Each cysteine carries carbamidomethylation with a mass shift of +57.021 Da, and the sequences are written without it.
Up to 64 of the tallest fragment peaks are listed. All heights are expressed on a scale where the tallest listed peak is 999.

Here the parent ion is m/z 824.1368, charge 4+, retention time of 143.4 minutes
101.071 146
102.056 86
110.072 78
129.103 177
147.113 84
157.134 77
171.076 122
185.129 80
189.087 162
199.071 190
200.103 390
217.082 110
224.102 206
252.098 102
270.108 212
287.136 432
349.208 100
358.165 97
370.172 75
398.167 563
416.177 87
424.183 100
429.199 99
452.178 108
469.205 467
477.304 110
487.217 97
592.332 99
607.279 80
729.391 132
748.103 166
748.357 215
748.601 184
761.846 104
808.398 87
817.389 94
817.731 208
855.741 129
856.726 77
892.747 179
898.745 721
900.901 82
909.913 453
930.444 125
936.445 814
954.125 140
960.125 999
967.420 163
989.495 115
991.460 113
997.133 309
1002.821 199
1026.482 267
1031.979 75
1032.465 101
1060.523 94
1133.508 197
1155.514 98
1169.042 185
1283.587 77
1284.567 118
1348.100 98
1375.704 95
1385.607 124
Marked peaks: 147.113 (y1 +K) | 349.208 (y3 +TT) | 477.304 (y4 +K) | 592.332 (y5 +D) | 808.398 (y7 +TD) | 1026.482 (y9 +SM) | 1155.514 (y10 +E) | 1284.567 (y11 +E) | 1385.607 (y12 +T) | 761.846 (y13^2 +H) | 909.913 (y17^2) | 967.420 (y18^2 +D) | 1133.508 (y21^2 +GFK) | 1169.042 (y22^2 +A) | 817.389 (y23^3 +L) | 855.741 (y24^3 +D) | 898.745 (y25^3 +E) | 936.445 (y26^3 +I) | 960.125 (y27^3 +A) | 1002.821 (y28^3 +Q) | 217.082 (b2 +ES) | 416.177 (b4 +AQ) | 487.217 (b5 +A) | 129.103 (y1-H2O) | 900.901 (y17-H2O^2) | 199.071 (b2-H2O) | 270.108 (b3-H2O) | 398.167 (b4-H2O) | 469.205 (b5-H2O) | 102.056 (a1) | 189.087 (a2) | 157.134 (internal-AI-CO) | 185.129 (internal-AI) | 200.103 (internal-AQ) | 287.136 (internal-SAQ) | 429.199 (internal-AIED) | 101.071 (Imm-Q) | 110.072 (Imm-H) | 817.731 (y23^3 iso1)
Hits:
#1 ESAQAIEDLAGFKDPAAGHTEESMTDDKTTK (very high)
Precursor mass error: +4.2 ppm; Share of listed intensity explained: 74%; Order not fixed by the main ion series: E1-S2, G11-K13, P15-G18, S23-M24, T25-D26

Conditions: The sample is from Homo sapiens. Experimental condition: strain: HCC1143; material: cells; extract: HLA class I bound peptides (immunoprecipitation); method: Q Exactive. The experiment used HCD for fragmentation.